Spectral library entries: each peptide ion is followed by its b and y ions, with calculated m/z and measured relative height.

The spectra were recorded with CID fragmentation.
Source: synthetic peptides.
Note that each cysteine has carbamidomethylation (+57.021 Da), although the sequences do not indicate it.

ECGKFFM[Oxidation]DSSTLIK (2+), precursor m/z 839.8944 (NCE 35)
[260.20, 73] y2
[290.08, 46] b2
[347.10, 33] b3
[373.28, 84] y3
[382.21, 6] y7²⁺
[474.33, 80] y4
[475.20, 81] b4
[516.20, 10] b8²⁺
[529.27, 15] y9²⁺
[559.72, 19] b9²⁺
[561.36, 85] y5
[602.80, 22] y10²⁺
[603.23, 30] b10²⁺
[622.27, 162] b5
[648.39, 811] y6
[653.76, 18] b11²⁺
[666.85, 165] y11²⁺
[695.36, 523] y12²⁺
[710.30, 97] b12²⁺
[763.42, 350] y7
[766.84, 133] b13²⁺
[769.33, 120] b6
[775.37, 773] y13²⁺
[910.46, 379] y8
[916.37, 93] b7
[1031.40, 313] b8
[1057.52, 723] y9
[1118.43, 40] b9
[1204.59, 999] y10
[1205.46, 492] b10
[1306.51, 36] b11
[1332.69, 27] y11
[1389.71, 123] y12
[1419.59, 133] b12
[1532.68, 160] b13
[1549.74, 6] y13

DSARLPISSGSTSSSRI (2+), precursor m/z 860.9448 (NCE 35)
[274.10, 1] b3
[288.20, 2] y2
[375.24, 3] y3
[420.73, 1] b8²⁺
[430.20, 50] b4
[441.22, 1] y9²⁺
[462.27, 5] y4
[464.25, 1] b9²⁺
[492.76, 1] b10²⁺
[536.28, 1] b11²⁺
[541.28, 1] y11²⁺
[543.29, 25] b5
[549.30, 8] y5
[586.80, 1] b12²⁺
[589.80, 8] y12²⁺
[630.31, 2] b13²⁺
[640.34, 3] b6
[646.35, 5] y13²⁺
[650.35, 8] y6
[673.83, 1] b14²⁺
[717.35, 2] b15²⁺
[724.40, 17] y14²⁺
[753.43, 35] b7
[759.92, 26] y15²⁺
[794.40, 96] y8
[795.40, 174] b16²⁺
[803.43, 999] y16²⁺
[840.46, 16] b8
[881.43, 19] y9
[927.49, 9] b9
[968.46, 49] y10
[984.51, 11] b10
[1071.54, 11] b11
[1081.55, 8] y11
[1172.59, 13] b12
[1178.60, 192] y12
[1259.62, 10] b13
[1291.69, 60] y13
[1346.65, 8] b14
[1433.69, 8] b15
[1447.79, 1] y14
[1518.82, 1] y15

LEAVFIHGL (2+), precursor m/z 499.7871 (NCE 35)
[189.12, 10] y2
[243.13, 506] b2
[293.67, 2] y5²⁺
[314.17, 201] b3
[326.18, 106] y3
[343.21, 1] y6²⁺
[378.72, 10] y7²⁺
[405.73, 23] b7²⁺
[413.24, 195] b4
[434.24, 59] b8²⁺
[439.27, 120] y4
[443.25, 35] y8²⁺
[560.31, 58] b5
[586.33, 469] y5
[673.39, 47] b6
[685.40, 228] y6
[756.44, 999] y7
[810.45, 24] b7
[867.47, 12] b8
[885.48, 38] y8

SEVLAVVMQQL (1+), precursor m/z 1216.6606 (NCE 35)
[388.22, 31] y3
[429.23, 15] b4
[500.27, 45] b5
[519.26, 8] y4
[599.34, 317] b6
[618.33, 110] y5
[698.41, 514] b7
[717.40, 48] y6
[788.43, 38] y7
[829.45, 454] b8
[901.52, 60] y8
[957.51, 480] b9
[1000.59, 49] y9
[1085.57, 999] b10
[1129.63, 2] y10

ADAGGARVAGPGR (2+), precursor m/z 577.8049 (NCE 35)
[175.12, 5] y1
[187.07, 2] b2
[232.14, 1] y2
[258.11, 1] b3
[300.15, 1] b7²⁺
[315.13, 1] b4
[329.19, 6] y3
[349.68, 1] b8²⁺
[356.71, 1] y7²⁺
[372.15, 1] b5
[385.20, 3] b9²⁺
[386.21, 21] y4
[392.23, 1] y8²⁺
[420.74, 3] y9²⁺
[443.19, 1] b6
[449.25, 5] y10²⁺
[457.25, 20] y5
[484.77, 999] y11²⁺
[542.29, 4] y12²⁺
[556.32, 37] y6
[599.29, 7] b7
[698.36, 5] b8
[712.42, 1] y7
[769.40, 14] b9
[783.46, 1] y8
[826.42, 11] b10
[840.48, 1] y9
[897.50, 1] y10
[923.47, 1] b11
[968.54, 1] y11
[980.49, 13] b12

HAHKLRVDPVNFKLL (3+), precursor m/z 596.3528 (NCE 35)
[187.14, 3] y3²⁺
[209.10, 88] b2
[245.19, 66] y2
[294.17, 5] b5²⁺
[346.16, 8] b3
[367.23, 5] y6²⁺
[372.22, 7] b6²⁺
[373.28, 27] y3
[415.76, 18] y7²⁺
[421.76, 14] b7²⁺
[473.27, 58] y8²⁺
[474.26, 23] b4
[479.27, 999] b8²⁺
[520.35, 25] y4
[527.80, 26] b9²⁺
[577.33, 185] b10²⁺
[587.34, 339] b5
[634.35, 190] b11²⁺
[634.39, 190] y5
[657.40, 34] y11²⁺
[707.89, 420] b12²⁺
[721.45, 62] y12²⁺
[733.46, 21] y6
[743.44, 8] b6
[771.94, 591] b13²⁺
[789.98, 282] y13²⁺
[825.50, 47] y14²⁺
[828.48, 43] b14²⁺
[830.51, 376] y7
[842.51, 11] b7
[945.54, 14] y8
[957.54, 46] b8
[1044.61, 7] y9
[1054.59, 1] b9
[1153.66, 4] b10
[1200.71, 1] y10
[1267.70, 1] b11
[1414.77, 1] b12

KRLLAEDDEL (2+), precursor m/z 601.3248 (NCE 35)
[261.14, 208] y2
[285.20, 46] b2
[291.71, 7] b5²⁺
[356.23, 46] b6²⁺
[376.17, 49] y3
[398.29, 31] b3
[413.74, 296] b7²⁺
[471.26, 665] b8²⁺
[491.20, 52] y4
[511.37, 284] b4
[535.78, 999] b9²⁺
[537.28, 22] y9²⁺
[582.41, 370] b5
[620.24, 44] y5
[691.28, 50] y6
[711.45, 343] b6
[804.36, 34] y7
[826.48, 473] b7
[917.45, 38] y8
[941.51, 644] b8
[1070.55, 39] b9
[1073.55, 83] y9

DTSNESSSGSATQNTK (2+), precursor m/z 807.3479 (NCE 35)
[362.20, 182] y3
[418.16, 162] b4
[490.26, 383] y4
[490.74, 383] y10²⁺
[547.20, 161] b5
[591.31, 798] y5
[634.23, 257] b6
[655.79, 88] y13²⁺
[662.35, 404] y6
[699.31, 235] y14²⁺
[721.26, 327] b7
[749.83, 999] y15²⁺
[952.35, 124] b10
[980.46, 502] y10
[1023.39, 192] b11
[1067.50, 405] y11
[1124.43, 86] b12
[1252.49, 212] b13
[1310.58, 197] y13
[1366.54, 49] b14
[1467.58, 89] b15

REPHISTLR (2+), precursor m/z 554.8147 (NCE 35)
[175.12, 287] y1
[260.63, 23] b4²⁺
[286.15, 306] b2
[288.20, 98] y2
[295.19, 9] y5²⁺
[317.18, 63] b5²⁺
[360.69, 58] b6²⁺
[363.72, 65] y6²⁺
[383.20, 43] b3
[389.25, 114] y3
[411.22, 96] b7²⁺
[412.24, 134] y7²⁺
[467.76, 214] b8²⁺
[476.28, 168] y4
[476.76, 168] y8²⁺
[520.26, 214] b4
[589.37, 107] y5
[633.35, 163] b5
[720.38, 63] b6
[726.43, 62] y6
[821.43, 97] b7
[823.48, 999] y7
[934.51, 599] b8
[952.52, 344] y8

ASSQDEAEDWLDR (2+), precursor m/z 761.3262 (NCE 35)
[246.11, 15] b3
[290.15, 277] y2
[374.17, 57] b4
[403.23, 419] y3
[417.19, 16] y6²⁺
[489.19, 147] b5
[517.23, 25] y8²⁺
[574.75, 40] y9²⁺
[589.31, 539] y4
[618.24, 176] b6
[638.78, 182] y10²⁺
[682.29, 893] y11²⁺
[689.27, 178] b7
[704.34, 902] y5
[725.81, 250] y12²⁺
[818.32, 209] b8
[833.38, 889] y6
[904.42, 999] y7
[933.34, 251] b9
[1033.46, 593] y8
[1119.42, 258] b10
[1148.49, 779] y9
[1232.51, 271] b11
[1276.54, 47] y10
[1347.53, 199] b12
[1363.58, 50] y11

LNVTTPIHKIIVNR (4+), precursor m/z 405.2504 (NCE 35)
[175.12, 53] y1
[228.13, 657] b2
[248.17, 18] y6³⁺
[251.16, 20] y4²⁺
[289.16, 36] y2
[307.70, 24] y5²⁺
[327.20, 151] b3
[331.55, 4] y8³⁺
[335.53, 10] b9³⁺
[363.90, 702] y9³⁺
[371.75, 83] y6²⁺
[373.23, 28] b10³⁺
[388.23, 173] y3
[397.58, 796] y10³⁺
[410.92, 145] b11³⁺
[428.25, 36] b4
[431.27, 999] y11³⁺
[438.75, 15] b8²⁺
[440.28, 286] y7²⁺
[443.95, 49] b12³⁺
[481.96, 28] b13³⁺
[496.82, 735] y8²⁺
[502.30, 981] y13³⁺
[502.80, 381] b9²⁺
[529.30, 29] b5
[545.35, 908] y9²⁺
[559.34, 21] b10²⁺
[595.87, 503] y10²⁺
[614.40, 29] y5
[626.35, 21] b6
[646.40, 700] y11²⁺
[665.42, 6] b12²⁺
[695.93, 6] y12²⁺
[722.44, 2] b13²⁺
[739.43, 1] b7
[742.49, 5] y6
[752.95, 2] y13²⁺
[879.55, 1] y7
[1089.69, 1] y9

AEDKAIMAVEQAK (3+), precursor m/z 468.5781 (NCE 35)
[147.11, 23] y1
[201.09, 121] b2
[218.15, 35] y2
[222.61, 3] b4²⁺
[238.13, 11] y4²⁺
[258.13, 8] b5²⁺
[287.66, 350] y5²⁺
[314.67, 81] b6²⁺
[316.11, 35] b3
[323.18, 412] y6²⁺
[346.21, 121] y3
[380.19, 527] b7²⁺
[388.70, 495] y7²⁺
[415.71, 840] b8²⁺
[444.21, 58] b4
[445.24, 31] y8²⁺
[475.25, 690] y4
[515.25, 75] b5
[529.76, 153] b10²⁺
[544.81, 17] y10²⁺
[574.32, 941] y5
[593.79, 99] b11²⁺
[602.32, 843] y11²⁺
[628.33, 620] b6
[629.31, 317] b12²⁺
[645.36, 999] y6
[666.85, 67] y12²⁺
[759.37, 353] b7
[776.40, 144] y7
[830.41, 390] b8
[929.48, 19] b9
[960.52, 3] y9
[1058.52, 3] b10

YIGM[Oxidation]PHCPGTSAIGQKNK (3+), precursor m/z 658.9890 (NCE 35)
[195.13, 3] y3²⁺
[259.16, 10] y4²⁺
[261.16, 24] y2
[277.15, 61] b2
[334.18, 69] b3
[344.21, 19] y6²⁺
[358.17, 5] b6²⁺
[379.73, 12] y7²⁺
[389.25, 28] y3
[423.25, 52] y8²⁺
[438.18, 24] b7²⁺
[481.21, 126] b4
[502.28, 12] y10²⁺
[515.22, 19] b9²⁺
[517.31, 32] y4
[550.81, 59] y11²⁺
[565.74, 25] b10²⁺
[574.33, 171] y5
[578.26, 25] b5
[609.26, 39] b11²⁺
[630.82, 141] y12²⁺
[644.78, 51] b12²⁺
[687.41, 91] y6
[699.35, 47] y13²⁺
[701.32, 48] b13²⁺
[715.32, 25] b6
[729.83, 22] b14²⁺
[747.88, 821] y14²⁺
[758.45, 40] y7
[793.86, 8] b15²⁺
[821.40, 58] y15²⁺
[845.48, 56] y8
[849.91, 999] y16²⁺
[857.91, 27] b16²⁺
[875.35, 50] b7
[906.45, 25] y17²⁺
[914.93, 54] b17²⁺
[946.53, 20] y9
[972.41, 12] b8
[1003.55, 7] y10
[1029.43, 8] b9
[1100.61, 41] y11
[1130.48, 12] b10
[1217.51, 6] b11
[1260.64, 6] y12
[1288.54, 9] b12
[1397.70, 1] y13
[1586.71, 2] b15